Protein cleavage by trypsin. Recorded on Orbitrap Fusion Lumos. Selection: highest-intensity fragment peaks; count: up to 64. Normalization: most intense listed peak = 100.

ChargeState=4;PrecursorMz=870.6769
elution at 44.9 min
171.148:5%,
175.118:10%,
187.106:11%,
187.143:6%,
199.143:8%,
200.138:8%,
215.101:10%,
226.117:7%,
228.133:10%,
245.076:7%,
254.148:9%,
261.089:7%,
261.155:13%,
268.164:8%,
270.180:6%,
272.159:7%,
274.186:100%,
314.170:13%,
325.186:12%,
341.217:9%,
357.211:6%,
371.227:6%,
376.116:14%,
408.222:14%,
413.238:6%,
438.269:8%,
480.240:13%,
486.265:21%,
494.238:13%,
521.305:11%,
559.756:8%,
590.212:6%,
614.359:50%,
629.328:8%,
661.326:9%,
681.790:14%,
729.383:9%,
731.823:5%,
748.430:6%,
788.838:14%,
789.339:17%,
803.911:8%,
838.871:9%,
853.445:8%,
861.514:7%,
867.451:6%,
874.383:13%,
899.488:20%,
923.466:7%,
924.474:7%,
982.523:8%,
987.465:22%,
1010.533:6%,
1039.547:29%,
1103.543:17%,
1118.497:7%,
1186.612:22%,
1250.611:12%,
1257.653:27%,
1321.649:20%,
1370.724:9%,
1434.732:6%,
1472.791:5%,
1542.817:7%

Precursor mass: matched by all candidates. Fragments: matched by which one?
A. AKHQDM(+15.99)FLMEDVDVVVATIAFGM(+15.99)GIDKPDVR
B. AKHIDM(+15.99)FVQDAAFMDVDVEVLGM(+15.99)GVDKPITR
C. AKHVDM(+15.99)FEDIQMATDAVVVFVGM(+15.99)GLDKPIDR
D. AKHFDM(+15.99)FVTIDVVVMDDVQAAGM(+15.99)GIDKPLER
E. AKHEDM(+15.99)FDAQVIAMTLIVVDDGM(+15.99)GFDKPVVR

AKHQDM(+15.99)FLMEDVDVVVATIAFGM(+15.99)GIDKPDVR, listed as A. Match counts for b and y ions: 21 for A, 3 for B, 2 for C, 4 for D and 3 for E.

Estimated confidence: almost certain
Peaks accounted for: 171.148 internal-VV-CO, 175.118 y1, 187.106 internal-DV-CO, 199.143 internal-VV, 200.138 b2, 215.101 internal-DV, 245.076 internal-ED, 254.148 internal-VAT-H2O, 261.089 internal-ME, 270.180 internal-VVA, 272.159 internal-VAT, 274.186 y2, 314.170 internal-VDV, 357.211 internal-IDK, 371.227 internal-VVAT, 376.116 internal-MED, 413.238 internal-VDVV, 486.265 y4, 494.238 b8(2+), 559.756 b9(2+), 614.359 y5, 629.328 y12-CH4SO(2+), 661.326 y12(2+), 681.790 b11(2+), 729.383 y6, 788.838 b13(2+), 789.339 b13(2+) 13C, 803.911 y15(2+), 853.445 y16(2+), 874.383 b7, 899.488 y8, 923.466 b8-CH4SO, 924.474 b8-CH4SO 13C, 982.523 y9-CH4SO, 987.465 b8, 1039.547 y10-CH4SO, 1103.543 y10, 1118.497 b9, 1186.612 y11-CH4SO, 1250.611 y11, 1257.653 y12-CH4SO, 1321.649 y12, 1434.732 y13, 1542.817 y15-CH4SO